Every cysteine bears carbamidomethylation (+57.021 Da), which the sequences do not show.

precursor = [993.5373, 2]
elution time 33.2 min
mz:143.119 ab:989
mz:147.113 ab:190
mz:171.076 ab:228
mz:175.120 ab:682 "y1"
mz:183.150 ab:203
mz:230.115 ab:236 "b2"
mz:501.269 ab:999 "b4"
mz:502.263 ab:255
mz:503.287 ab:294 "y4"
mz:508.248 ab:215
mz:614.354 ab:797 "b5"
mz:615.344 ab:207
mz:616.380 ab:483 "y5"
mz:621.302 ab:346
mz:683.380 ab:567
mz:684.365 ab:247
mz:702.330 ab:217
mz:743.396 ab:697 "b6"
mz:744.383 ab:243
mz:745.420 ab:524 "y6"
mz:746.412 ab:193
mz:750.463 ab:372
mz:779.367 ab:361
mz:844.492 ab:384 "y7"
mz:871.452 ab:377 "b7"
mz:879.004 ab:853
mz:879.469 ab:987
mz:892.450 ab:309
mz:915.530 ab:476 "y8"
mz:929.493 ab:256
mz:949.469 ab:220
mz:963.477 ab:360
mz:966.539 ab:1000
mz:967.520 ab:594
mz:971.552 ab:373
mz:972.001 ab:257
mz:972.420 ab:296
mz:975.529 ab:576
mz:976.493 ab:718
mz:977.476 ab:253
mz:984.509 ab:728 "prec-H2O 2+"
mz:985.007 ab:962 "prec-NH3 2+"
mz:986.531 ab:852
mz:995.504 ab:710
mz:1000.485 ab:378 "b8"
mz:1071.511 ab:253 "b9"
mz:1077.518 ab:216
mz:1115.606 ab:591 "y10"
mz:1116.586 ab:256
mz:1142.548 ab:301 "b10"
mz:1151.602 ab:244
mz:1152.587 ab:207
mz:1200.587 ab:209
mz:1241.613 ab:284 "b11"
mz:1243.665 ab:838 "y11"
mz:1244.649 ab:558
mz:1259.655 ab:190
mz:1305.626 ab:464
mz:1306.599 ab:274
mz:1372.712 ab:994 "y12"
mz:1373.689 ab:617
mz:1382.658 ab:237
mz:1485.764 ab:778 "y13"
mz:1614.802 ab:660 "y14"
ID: TQK(+14.02)EIEQEAAVELSQLR
Chance of being right: 65%
Close rivals: TQKE(+14.02)IEQEAAVELSQLR, probability 25%
Positional isomers that this scan does not fully resolve.
Protein's organism: Homo sapiens

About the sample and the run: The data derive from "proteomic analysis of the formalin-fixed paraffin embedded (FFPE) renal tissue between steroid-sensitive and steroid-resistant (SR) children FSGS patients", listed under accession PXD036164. Sample source (organism): Homo sapiens. Experimental condition: material: kidney biopsy, formalin-fixed paraffin-embedded; clinical group: focal segmental glomerulosclerosis (children). Protein digestion was performed with trypsin. Mass spectrometer Q Exactive HF, fragmentation HCD.